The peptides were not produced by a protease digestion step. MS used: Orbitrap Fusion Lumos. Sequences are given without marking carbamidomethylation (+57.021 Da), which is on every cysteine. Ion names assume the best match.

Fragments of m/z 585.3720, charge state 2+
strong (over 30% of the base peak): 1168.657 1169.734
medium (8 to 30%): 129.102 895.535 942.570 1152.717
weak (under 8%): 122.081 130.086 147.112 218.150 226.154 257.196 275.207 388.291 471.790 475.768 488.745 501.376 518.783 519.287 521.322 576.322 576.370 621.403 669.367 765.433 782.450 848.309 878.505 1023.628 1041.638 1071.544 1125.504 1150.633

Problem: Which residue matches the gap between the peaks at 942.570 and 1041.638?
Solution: Spacing 99.068 -> valine (V), residue mass 99.068.

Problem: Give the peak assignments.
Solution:
mz,ion
147.112,y1
275.207,y2
388.291,y3
501.376,y4
942.570,y8
471.790,y8++
1041.638,y9
521.322,y9++
669.367,b6
782.450,b7
895.535,b8
1023.628,b9
129.102,y1-H2O
130.086,y1-NH3
257.196,y2-H2O
878.505,b8-NH3
576.370,prec-H2O++
1169.734,prec

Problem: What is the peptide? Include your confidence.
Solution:
1. KVNNNVLIKK - 99%

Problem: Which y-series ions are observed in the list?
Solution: y1, y2, y3, y4, y8 and y9.